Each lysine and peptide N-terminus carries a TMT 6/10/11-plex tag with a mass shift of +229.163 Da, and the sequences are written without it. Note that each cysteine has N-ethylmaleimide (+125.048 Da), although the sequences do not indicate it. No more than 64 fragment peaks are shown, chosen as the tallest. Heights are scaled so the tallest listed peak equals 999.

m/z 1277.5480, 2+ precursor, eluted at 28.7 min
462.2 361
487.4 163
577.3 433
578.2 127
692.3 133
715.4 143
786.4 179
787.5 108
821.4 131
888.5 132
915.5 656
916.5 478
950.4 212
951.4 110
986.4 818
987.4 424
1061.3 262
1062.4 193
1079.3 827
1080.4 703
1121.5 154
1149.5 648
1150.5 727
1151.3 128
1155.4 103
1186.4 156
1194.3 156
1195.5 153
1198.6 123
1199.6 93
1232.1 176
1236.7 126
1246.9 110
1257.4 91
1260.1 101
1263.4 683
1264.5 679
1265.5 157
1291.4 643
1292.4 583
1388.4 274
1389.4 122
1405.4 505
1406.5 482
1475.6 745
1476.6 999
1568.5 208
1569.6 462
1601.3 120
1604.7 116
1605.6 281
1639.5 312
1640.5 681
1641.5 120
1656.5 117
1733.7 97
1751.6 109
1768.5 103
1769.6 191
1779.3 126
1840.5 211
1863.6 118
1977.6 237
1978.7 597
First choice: ASVCAEAYNPDEEEDDAESR
Conf.: confident
Modified residues: only the fixed ones
Formula: C101[13C]4H157N26[15N]O45S
Mass error: +6.4 ppm
Share of listed intensity explained: 68%
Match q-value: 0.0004
Precursor neutral mass: 2553.081 Da
Stretches of unproven order: A1-V3, A17-R20
Explained peaks:
462.2 361 y4
487.4 163 b3
577.3 433 y5
578.2 127 y5 isotope
692.3 133 y6
715.4 143 b4
786.4 179 b5
787.5 108 b5 isotope
821.4 131 y7
888.5 132 n/a
915.5 656 b6
916.5 478 b6 isotope
950.4 212 y8
951.4 110 y8 isotope
986.4 818 b7
987.4 424 b7 isotope
1061.3 262 y9-18
1062.4 193 y9-18 isotope
1079.3 827 y9
1080.4 703 y9 isotope
1121.5 154 a8
1149.5 648 b8
1150.5 727 n/a
1151.3 128 n/a
1155.4 103 n/a
1186.4 156 n/a
1194.3 156 y10
1195.5 153 n/a
1198.6 123 n/a
1199.6 93 n/a
1232.1 176 n/a
1236.7 126 n/a
1246.9 110 n/a
1257.4 91 n/a
1260.1 101 n/a
1263.4 683 b9
1264.5 679 b9 isotope
1265.5 157 n/a
1291.4 643 y11
1292.4 583 y11 isotope
1388.4 274 y12-17
1389.4 122 y12-17 isotope
1405.4 505 y12
1406.5 482 y12 isotope
1475.6 745 b11
1476.6 999 n/a
1568.5 208 y13
1569.6 462 n/a
1601.3 120 n/a
1604.7 116 b12
1605.6 281 n/a
1639.5 312 y14
1640.5 681 n/a
1641.5 120 n/a
1656.5 117 n/a
1733.7 97 b13
1751.6 109 y15-17
1768.5 103 y15
1769.6 191 n/a
1779.3 126 n/a
1840.5 211 n/a
1863.6 118 n/a
1977.6 237 b15
1978.7 597 n/a

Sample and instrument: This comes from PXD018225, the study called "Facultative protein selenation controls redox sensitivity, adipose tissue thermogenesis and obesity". The sample was obtained from Mus musculus. The digestion used trypsin. MS instrument: LTQ Orbitrap Velos | fragmentation: CID. MS2 resolution: low (0.5 m/z tolerance).